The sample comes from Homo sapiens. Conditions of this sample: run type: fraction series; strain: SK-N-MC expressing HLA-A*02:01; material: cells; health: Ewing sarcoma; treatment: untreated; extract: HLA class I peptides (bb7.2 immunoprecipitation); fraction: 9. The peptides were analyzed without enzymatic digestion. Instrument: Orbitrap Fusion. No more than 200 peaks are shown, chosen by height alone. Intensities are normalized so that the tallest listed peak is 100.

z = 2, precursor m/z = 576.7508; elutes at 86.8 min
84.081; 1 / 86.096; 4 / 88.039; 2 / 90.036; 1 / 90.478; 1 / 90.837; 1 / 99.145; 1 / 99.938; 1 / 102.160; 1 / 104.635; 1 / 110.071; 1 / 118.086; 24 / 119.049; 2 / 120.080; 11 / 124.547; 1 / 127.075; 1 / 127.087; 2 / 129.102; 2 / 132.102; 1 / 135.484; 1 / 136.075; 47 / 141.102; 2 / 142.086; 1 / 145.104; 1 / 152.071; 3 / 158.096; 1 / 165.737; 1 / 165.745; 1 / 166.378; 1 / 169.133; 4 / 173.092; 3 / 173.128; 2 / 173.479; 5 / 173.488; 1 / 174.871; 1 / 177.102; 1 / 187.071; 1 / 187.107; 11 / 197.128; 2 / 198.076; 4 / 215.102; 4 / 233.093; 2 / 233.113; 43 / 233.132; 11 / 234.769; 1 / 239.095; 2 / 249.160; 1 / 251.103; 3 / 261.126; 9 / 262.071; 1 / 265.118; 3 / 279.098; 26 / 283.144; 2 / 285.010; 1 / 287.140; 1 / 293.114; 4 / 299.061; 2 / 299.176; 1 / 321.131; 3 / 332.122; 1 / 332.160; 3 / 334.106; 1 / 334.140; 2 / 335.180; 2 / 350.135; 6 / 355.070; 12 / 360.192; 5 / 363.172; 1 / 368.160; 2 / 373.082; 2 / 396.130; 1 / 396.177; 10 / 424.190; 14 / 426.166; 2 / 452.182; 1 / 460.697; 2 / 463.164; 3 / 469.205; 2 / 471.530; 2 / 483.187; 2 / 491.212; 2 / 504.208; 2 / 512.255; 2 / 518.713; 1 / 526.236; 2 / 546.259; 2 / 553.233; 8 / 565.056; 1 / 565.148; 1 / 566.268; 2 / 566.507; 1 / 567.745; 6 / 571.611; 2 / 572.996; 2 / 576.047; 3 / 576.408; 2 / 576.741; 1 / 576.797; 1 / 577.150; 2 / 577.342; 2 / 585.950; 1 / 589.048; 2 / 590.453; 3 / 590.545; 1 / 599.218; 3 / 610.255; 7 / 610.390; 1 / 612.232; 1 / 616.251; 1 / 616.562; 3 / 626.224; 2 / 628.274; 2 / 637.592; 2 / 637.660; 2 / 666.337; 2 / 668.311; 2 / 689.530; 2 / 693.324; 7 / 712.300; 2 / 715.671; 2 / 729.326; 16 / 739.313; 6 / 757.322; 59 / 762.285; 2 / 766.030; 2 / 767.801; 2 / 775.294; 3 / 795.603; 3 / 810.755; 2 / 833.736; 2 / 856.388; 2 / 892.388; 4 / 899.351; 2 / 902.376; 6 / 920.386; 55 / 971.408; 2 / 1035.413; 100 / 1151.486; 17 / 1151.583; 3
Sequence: M(+15.99)LYEGFYDV (99%)
Mods: oxidation on M1; Precursor error: +2.2 ppm; Explained intensity: 71%; Protein: Fanconi anemia group I protein (FANCI, Q9NVI1); Protein positions: 604-612; Taxon: Homo sapiens; Observed mass: 1151.487 Da; Order not shown by the fragments: M1-L2
Fragment matches:
  118.086 y1+
  233.113 y2+
  396.177 y3+
  261.126 b2+
  424.190 b3+
  553.233 b4+
  610.255 b5+
  757.322 b6+
  920.386 b7+
  1035.413 b8+
  215.102 y2-H2O+
  197.128 b2-CH4SO+
  360.192 b3-CH4SO+
  546.259 b5-CH4SO+
  693.324 b6-CH4SO+
  739.313 b6-H2O+
  856.388 b7-CH4SO+
  902.376 b7-H2O+
  233.132 a2+
  729.326 a6+
  892.388 a7+
  567.745 precursor-H2O++
  187.071 int(EG)
  251.103 int(YD-CO)
  265.118 int(YE-CO)
  279.098 int(YD)
  293.114 int(YE)
  332.122 int(YEG-H2O)
  334.140 int(EGF)
  350.135 int(YEG)
  368.160 int(GFY)
  426.166 int(FYD)
  483.187 int(GFYD)
  86.096 imm(L/I)
  88.039 imm(D)
  120.080 imm(F)
  136.075 imm(Y)